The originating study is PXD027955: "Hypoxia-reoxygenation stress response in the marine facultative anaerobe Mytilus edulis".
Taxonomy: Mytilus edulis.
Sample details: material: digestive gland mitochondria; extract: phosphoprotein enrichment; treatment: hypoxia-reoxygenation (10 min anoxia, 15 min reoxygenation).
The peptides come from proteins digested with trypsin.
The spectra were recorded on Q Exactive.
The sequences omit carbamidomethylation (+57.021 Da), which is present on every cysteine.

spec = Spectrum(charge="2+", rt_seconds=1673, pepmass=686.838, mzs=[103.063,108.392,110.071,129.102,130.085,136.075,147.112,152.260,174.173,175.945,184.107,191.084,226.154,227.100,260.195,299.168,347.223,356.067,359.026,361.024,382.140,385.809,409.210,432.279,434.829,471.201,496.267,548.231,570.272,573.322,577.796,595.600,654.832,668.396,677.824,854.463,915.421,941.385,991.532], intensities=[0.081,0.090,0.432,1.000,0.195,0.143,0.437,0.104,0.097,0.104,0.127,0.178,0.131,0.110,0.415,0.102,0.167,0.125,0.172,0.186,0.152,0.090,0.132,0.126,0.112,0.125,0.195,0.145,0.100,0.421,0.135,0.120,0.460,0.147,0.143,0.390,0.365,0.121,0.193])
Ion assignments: 147.112: y1 +K, 260.195: y2 +L, 432.279: y4 +AT, 854.463: y8, 991.532: y9 +H, 496.267: y9^2, 577.796: y10^2 +Y, 382.140: b3 +M[Oxidation]AY, 941.385: b8, 471.201: b8^2, 129.102: y1-18, 130.085: y1-17, 548.231: b10-18^2, 191.084: a2, 654.832: precursor-64^2, 677.824: precursor-18^2, 110.071: immonium H, 136.075: immonium Y
Top hit: M[Oxidation]AYHGHIDATLK (confident)
Formula: C60H93N17O18S
Monoisotopic mass: 1371.6605 Da
Intensity explained: 62%
Bonds covered: 6 of 11
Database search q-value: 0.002
Precursor neutral mass: 1371.661 Da